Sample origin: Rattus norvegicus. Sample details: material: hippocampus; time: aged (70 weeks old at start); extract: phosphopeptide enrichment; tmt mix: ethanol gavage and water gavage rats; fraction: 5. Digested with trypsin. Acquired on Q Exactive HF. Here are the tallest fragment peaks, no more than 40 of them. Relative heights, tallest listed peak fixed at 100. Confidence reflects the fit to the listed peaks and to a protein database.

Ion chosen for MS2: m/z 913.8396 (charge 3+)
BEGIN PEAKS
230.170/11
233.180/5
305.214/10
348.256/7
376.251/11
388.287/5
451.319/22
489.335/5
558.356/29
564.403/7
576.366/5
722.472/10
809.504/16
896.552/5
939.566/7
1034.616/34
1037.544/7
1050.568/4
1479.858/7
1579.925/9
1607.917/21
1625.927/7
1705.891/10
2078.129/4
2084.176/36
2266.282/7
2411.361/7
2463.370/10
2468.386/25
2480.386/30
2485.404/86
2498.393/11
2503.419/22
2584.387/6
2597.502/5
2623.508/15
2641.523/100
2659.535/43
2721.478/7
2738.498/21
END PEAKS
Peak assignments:
y_1 +K(+304.21): 451.319
y_2 +L: 564.403
y_4 +GT: 722.472
y_5 +S: 809.504
y_7 +PQ: 1034.616
y_16: 2084.176
b_1 +(+304.21)-A: 376.251
b_2 +L: 489.335
b_6: 1037.544
b_12: 1705.891
y_18-H3PO4: 2266.282
b_3-H3PO4: 558.356
b_6-H3PO4: 939.566
b_11-H3PO4: 1479.858
b_12-H3PO4: 1607.917
b_17-H3PO4: 2078.129
a_1: 348.256
whole tag: 305.214
Suggested sequence: (+304.21)-ALS(+79.97)PQRPLTTQQPQSGTLK(+304.21) (prob. 98%)
Chemical formula: C104[13C]14H202N29[15N]4O38P; Calculated monoisotopic mass: 2738.4977 Da; Share of listed intensity explained: 36%; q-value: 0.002; Observed mass: 2738.497 Da